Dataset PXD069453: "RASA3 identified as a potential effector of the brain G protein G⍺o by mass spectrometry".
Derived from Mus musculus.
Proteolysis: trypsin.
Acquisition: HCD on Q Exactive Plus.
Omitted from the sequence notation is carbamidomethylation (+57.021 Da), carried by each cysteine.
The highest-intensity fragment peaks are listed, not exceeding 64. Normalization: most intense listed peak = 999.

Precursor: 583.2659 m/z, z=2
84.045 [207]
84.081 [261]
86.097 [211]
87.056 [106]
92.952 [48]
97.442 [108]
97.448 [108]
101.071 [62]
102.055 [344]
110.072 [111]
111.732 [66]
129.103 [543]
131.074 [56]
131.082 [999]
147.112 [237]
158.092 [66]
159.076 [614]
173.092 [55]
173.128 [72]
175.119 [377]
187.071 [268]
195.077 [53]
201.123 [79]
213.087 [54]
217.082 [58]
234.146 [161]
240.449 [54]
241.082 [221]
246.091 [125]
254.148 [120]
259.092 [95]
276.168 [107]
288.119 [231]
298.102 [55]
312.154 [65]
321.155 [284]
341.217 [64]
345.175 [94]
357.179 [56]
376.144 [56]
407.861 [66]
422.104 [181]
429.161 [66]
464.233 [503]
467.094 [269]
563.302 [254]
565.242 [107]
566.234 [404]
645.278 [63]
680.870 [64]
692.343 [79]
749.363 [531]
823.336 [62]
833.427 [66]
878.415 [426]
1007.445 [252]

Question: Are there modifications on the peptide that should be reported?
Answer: The answer is no.

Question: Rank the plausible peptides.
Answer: SAEEGEVTESK (prob. 0.99)

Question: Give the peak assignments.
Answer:
imm. E-H2O: 84.045
imm. K-NH3: 84.081
imm. E: 102.055
y1-H2O: 129.103
a2: 131.082
y1: 147.112
b2: 159.076
VT-CO internal: 173.128
EG internal: 187.071
VT internal: 201.123
ES internal: 217.082
y2: 234.146
EE-H2O internal: 241.082
EE internal: 259.092
b3: 288.119
y3-H2O: 345.175
y4: 464.233
y5: 563.302
y6: 692.343
y7: 749.363
y8: 878.415
y9: 1007.445

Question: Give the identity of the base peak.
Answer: It is a2 at m/z 131.082: the first 2 residues (SA), charge 1+, minus CO.

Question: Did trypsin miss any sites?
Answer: The peptide contains none.

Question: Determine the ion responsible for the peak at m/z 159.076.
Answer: The signal at m/z 159.076 is annotated b2: the first 2 residues (SA), charge 1+.